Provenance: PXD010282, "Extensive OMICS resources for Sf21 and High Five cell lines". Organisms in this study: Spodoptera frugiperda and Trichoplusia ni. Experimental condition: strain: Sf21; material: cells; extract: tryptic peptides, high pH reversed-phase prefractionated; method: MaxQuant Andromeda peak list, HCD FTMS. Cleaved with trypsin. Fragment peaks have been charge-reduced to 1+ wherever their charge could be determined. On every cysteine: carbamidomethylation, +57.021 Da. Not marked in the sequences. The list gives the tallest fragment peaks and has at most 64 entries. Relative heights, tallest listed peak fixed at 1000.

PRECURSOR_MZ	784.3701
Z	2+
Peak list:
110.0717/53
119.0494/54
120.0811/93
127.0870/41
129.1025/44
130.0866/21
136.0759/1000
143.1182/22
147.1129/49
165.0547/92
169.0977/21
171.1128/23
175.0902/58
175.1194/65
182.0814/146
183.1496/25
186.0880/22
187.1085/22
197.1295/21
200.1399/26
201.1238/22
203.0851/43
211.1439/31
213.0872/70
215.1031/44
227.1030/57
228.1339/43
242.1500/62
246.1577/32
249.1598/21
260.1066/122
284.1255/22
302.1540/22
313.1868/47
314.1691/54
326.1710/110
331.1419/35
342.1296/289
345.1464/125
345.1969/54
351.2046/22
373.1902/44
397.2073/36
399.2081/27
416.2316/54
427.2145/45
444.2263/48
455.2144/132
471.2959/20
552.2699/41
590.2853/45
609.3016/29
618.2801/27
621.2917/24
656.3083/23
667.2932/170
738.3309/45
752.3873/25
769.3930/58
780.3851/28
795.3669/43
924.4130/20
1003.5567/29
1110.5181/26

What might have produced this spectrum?
- AMGLAPDLPEDLYY, probability 99%

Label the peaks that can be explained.
* 182.08 = y1
* 345.15 = y2
* 203.09 = b2
* 260.11 = b3
* 373.19 = b4
* 444.23 = b5
* 656.31 = b7
* 769.39 = b8
* 1110.52 = b11
* 175.09 = a2
* 345.20 = a4
* 416.23 = a5
* 242.15 = internal-GLA
* 284.13 = internal-APD
* 302.15 = internal-MGL
* 326.17 = internal-PDL
* 342.13 = internal-PED
* 397.21 = internal-LAPD
* 455.21 = internal-DLPE
* 552.27 = internal-PDLPE
* 618.28 = internal-PEDLY
* 667.29 = internal-PDLPED
* 136.08 = Imm-Y

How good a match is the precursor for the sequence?
The computed m/z is 784.3711; the error is therefore -1.2 ppm.

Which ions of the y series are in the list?
y1 and y2.